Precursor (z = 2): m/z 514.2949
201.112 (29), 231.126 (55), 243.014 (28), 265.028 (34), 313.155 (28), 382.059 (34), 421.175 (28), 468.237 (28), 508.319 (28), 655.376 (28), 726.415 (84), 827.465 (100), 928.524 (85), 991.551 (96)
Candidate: VTTAFTFIK
Chance of being right: 0.99
Could also be: none found
Formula: C50H78N10O13
Precursor mass error: +0.3 ppm
Matched intensity: 47%
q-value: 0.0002
From protein: Outer membrane lipoprotein DolP (dolP, P64598)
Residues: 183-191
Organism: Escherichia coli
Peak identities:
y4	508.319
y5 +F	655.376
y6 +A	726.415
y7 +T	827.465
y8 +T	928.524

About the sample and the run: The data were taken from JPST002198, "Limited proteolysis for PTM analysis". The digest was prepared with trypsin. Analysis was carried out on TripleTOF 5600.